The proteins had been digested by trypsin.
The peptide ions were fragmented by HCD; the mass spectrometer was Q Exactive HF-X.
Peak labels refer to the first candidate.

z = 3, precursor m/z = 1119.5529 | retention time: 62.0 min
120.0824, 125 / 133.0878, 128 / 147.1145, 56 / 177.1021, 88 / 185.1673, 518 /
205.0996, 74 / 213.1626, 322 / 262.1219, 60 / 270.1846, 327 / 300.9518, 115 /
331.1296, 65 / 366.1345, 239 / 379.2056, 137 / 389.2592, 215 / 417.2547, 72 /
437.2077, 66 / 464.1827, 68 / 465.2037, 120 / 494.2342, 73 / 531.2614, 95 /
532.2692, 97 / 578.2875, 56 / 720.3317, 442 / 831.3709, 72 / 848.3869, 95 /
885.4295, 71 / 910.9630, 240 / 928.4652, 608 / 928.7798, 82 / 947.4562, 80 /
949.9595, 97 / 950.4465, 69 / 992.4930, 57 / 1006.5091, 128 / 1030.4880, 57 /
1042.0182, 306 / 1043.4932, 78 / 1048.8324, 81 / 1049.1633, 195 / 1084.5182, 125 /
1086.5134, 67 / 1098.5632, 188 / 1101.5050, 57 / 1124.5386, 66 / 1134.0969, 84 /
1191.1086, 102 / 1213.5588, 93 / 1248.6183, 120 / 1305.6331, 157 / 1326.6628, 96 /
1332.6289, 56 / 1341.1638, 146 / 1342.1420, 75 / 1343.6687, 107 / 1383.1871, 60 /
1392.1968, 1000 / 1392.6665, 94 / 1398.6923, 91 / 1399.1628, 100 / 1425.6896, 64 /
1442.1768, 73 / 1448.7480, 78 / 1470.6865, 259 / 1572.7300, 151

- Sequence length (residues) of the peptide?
  31 residues long.

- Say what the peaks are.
  120.0824 [imm(F)], 147.1145 [y1+], 185.1673 [a2+], 205.0996 [int. GF], 213.1626 [b2+], 262.1219 [int. GFG], 270.1846 [b3+], 331.1296 [int. SEN], 379.2056 [y3+], 389.2592 [a4+], 417.2547 [b4+], 494.2342 [y4+], 720.3317 [y6+], 831.3709 [y7-NH3+], 848.3869 [y7+], 885.4295 [y15++], 947.4562 [y8+], 949.9595 [y16++], 1006.5091 [y17++], 1042.0182 [y18++], 1048.8324 [y29+++], 1049.1633 [y29+++ 13C], 1084.5182 [y9+], 1098.5632 [y19++], 1134.0969 [y20++], 1191.1086 [y21++], 1213.5588 [y10+], 1248.6183 [y22++], 1305.6331 [y23++], 1326.6628 [y11+], 1332.6289 [y24-NH3++], 1341.1638 [y24++], 1398.6923 [y25++], 1442.1768 [y26++], 1470.6865 [y27++], 1572.7300 [y29++]

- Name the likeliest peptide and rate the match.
  VIGFGSDANDNAIALESENILEHVQPEDMTK
Est. probability: 0.99